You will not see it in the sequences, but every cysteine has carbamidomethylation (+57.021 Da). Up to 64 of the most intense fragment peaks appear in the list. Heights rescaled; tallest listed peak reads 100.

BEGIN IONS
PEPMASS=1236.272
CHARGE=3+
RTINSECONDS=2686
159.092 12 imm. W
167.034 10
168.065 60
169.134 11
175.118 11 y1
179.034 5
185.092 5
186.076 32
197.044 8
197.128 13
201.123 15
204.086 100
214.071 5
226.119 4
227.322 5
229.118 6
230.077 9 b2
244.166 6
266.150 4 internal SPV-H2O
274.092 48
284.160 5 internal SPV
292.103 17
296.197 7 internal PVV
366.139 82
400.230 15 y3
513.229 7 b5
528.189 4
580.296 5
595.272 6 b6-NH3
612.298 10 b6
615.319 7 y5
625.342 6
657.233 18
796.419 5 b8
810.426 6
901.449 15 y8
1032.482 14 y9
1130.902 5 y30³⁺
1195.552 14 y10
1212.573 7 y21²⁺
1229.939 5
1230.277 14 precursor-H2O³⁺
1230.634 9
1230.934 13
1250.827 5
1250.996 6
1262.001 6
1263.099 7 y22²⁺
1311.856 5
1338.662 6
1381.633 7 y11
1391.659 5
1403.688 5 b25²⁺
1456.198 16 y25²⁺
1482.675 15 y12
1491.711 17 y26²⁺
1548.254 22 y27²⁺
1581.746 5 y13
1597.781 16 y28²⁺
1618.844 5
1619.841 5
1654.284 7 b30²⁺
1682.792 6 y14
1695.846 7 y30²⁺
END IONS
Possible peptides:
1) DNSPVVLACLITGYHPTSVTVTWYMGTQSQPQR, 0.99
Elemental formula: C163H252N44O51S2
Bond coverage: 18 of 32
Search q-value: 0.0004
Precursor neutral mass: 3705.794 Da

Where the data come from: Experimental condition: material: plasma. The proteins underwent trypsin digestion. Fragmentation was carried out by HCD.